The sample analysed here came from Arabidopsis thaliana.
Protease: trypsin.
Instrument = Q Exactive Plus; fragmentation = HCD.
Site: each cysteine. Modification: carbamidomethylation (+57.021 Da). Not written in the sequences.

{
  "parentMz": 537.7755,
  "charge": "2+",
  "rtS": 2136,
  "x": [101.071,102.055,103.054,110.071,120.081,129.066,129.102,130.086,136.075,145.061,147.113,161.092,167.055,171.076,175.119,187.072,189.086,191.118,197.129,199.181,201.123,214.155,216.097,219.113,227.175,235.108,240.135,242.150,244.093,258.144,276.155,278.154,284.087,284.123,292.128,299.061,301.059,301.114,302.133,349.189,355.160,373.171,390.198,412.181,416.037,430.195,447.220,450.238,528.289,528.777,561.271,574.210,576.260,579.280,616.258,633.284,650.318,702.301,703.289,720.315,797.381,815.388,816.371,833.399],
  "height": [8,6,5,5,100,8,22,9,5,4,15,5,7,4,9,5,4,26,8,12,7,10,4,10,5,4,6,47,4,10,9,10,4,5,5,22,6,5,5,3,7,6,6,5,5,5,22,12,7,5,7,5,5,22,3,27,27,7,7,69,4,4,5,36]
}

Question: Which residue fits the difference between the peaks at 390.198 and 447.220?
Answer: The separation is 57.022, consistent with glycine (G) at residue mass 57.021.

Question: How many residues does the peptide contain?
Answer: Length: 11 residues.

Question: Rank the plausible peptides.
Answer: GAILSGEGNEK, probability 0.99

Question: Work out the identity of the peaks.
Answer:
101.07 → a2
102.06 → immonium E
129.07 → b2
129.10 → y1-H2O
130.09 → y1-NH3
145.06 → internal SG
147.11 → y1
187.07 → internal GE
199.18 → internal IL-CO
201.12 → internal LS
214.16 → a3
216.10 → internal NE-CO
227.18 → internal IL
242.15 → b3
244.09 → internal NE
258.14 → y2-H2O
276.16 → y2
301.11 → internal EGN
373.17 → y3-NH3
390.20 → y3
430.20 → y4-NH3
447.22 → y4
576.26 → y5
616.26 → y6-NH3
633.28 → y6
702.30 → y7-H2O
703.29 → y7-NH3
720.32 → y7
815.39 → y8-H2O
816.37 → y8-NH3
833.40 → y8